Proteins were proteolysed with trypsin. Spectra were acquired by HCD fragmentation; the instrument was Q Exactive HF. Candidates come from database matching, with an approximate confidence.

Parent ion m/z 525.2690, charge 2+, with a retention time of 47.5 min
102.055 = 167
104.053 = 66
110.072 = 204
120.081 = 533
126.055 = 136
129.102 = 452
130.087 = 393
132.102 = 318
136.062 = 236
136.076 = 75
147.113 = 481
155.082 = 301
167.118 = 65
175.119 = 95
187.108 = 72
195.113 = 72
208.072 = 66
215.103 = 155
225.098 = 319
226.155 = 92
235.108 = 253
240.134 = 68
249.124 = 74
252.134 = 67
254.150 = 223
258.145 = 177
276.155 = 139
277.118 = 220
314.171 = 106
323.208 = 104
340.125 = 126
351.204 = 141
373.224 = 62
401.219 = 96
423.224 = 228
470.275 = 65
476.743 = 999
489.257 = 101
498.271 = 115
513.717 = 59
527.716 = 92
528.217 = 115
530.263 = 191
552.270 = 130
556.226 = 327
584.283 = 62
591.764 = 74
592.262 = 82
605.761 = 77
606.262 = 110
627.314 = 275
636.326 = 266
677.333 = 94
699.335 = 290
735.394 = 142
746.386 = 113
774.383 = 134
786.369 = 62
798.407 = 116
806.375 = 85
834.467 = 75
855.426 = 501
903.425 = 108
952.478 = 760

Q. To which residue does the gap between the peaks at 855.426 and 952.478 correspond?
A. Peak-to-peak difference 97.052; matches proline (P), residue mass 97.053.

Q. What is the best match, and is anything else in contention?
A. PPGVFEFEK, high

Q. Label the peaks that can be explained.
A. 147.11 [y1 +K]; 276.16 [y2 +E]; 423.22 [y3 +F]; 552.27 [y4 +E]; 699.34 [y5 +F]; 798.41 [y6 +V]; 855.43 [y7 +G]; 952.48 [y8 +P]; 476.74 [y8++]; 195.11 [b2 +PP]; 252.13 [b3 +G]; 351.20 [b4 +V]; 498.27 [b5 +F]; 627.31 [b6 +E]; 774.38 [b7 +F]; 903.43 [b8 +E]; 129.10 [y1-H2O]; 130.09 [y1-NH3]; 258.15 [y2-H2O]; 167.12 [a2]; 323.21 [a4]; 470.28 [a5]; 746.39 [a7]; 155.08 [internal PG]; 249.12 [internal FE-CO]; 254.15 [internal PGV]; 277.12 [internal FE]; 401.22 [internal PGVF]; 530.26 [internal PGVFE]; 677.33 [internal PGVFEF]; 102.06 [Imm-E]; 120.08 [Imm-F]

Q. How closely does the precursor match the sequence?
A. Calculation gives m/z 525.2687, hence an error of +0.5 ppm.